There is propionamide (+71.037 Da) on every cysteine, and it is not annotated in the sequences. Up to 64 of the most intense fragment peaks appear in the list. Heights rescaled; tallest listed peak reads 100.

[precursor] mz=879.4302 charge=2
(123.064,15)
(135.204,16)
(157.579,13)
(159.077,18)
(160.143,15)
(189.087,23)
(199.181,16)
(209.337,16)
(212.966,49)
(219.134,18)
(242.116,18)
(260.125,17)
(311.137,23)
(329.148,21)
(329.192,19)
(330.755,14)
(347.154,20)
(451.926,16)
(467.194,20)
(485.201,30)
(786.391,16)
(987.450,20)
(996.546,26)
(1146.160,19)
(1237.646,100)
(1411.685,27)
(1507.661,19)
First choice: SATSSSPGSPLHSLETSL, 65%; or SATSSSPGSPIHSLETSL, 25%
These differ only by I and L, which have the same mass.
Neutral mass: 1756.846 Da
Fragment ions under the best match: 219.134 y2, 786.391 y7, 996.546 y9, 1237.646 y12, 1411.685 y14, 159.077 b2, 260.125 b3, 347.154 b4, 242.116 b3-H2O, 329.148 b4-H2O, 189.087 int. TS

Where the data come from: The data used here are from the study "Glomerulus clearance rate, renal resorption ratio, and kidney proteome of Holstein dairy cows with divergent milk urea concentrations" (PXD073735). The biological source of the sample is Bos taurus. Experimental condition: strain: German Holstein; material: kidney cortex and medulla; medium: total mixed ration, 15% crude protein. enzyme=trypsin. Source instrument: Q Exactive HF.